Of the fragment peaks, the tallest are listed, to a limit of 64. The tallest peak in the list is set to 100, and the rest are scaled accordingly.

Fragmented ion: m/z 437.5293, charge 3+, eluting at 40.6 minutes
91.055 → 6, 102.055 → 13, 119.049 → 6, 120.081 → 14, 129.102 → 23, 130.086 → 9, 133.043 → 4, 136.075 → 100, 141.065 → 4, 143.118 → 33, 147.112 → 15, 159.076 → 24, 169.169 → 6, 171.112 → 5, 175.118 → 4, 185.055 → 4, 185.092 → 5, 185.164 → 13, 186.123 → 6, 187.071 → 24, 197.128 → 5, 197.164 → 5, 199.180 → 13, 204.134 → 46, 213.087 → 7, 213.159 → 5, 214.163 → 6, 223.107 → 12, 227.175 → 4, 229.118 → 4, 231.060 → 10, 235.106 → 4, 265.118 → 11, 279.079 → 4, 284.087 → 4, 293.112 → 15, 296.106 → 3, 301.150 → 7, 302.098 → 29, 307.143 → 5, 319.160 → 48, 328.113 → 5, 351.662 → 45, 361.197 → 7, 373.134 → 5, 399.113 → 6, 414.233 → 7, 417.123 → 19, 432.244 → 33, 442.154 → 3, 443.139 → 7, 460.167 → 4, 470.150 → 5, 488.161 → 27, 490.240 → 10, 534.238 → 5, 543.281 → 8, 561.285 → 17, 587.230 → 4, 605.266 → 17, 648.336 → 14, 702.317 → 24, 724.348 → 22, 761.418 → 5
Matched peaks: imm. E at 102.055; y1-H2O at 129.102; y1-NH3 at 130.086; imm. Y at 136.075; AV-CO internal at 143.118; y1 at 147.112; a2 at 159.076; AV internal at 171.112; y2-H2O at 186.123; b2 at 187.071; y2 at 204.134; LD internal at 229.118; DD internal at 231.060; YE-CO internal at 265.118; b3-H2O at 284.087; YE internal at 293.112; y3-H2O at 301.150; b3 at 302.098; y3 at 319.160; ADDA internal at 373.134; b4-H2O at 399.113; y4-H2O at 414.233; b4 at 417.123; y4 at 432.244; a5 at 460.167; b5-H2O at 470.150; b5 at 488.161; y5-H2O at 543.281; y5 at 561.285; b6 at 587.230; y6 at 724.348
Proposed peptide: DADDAVYELDGK
Confidence in the match: firm
Other possibilities: -
Molecular formula: C55H83N13O24; Share of listed intensity explained: 67%; Observed mass: 1309.566 Da

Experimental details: The origin of the sample is Homo sapiens. Sample details: strain: K562; treatment: none (nuclear proteome); extract: nuclear extract, FASP digest; method: label-free, SAX fractionation; fraction: SAX pH 3. Peptides were produced with trypsin as the protease. Fragmented by HCD.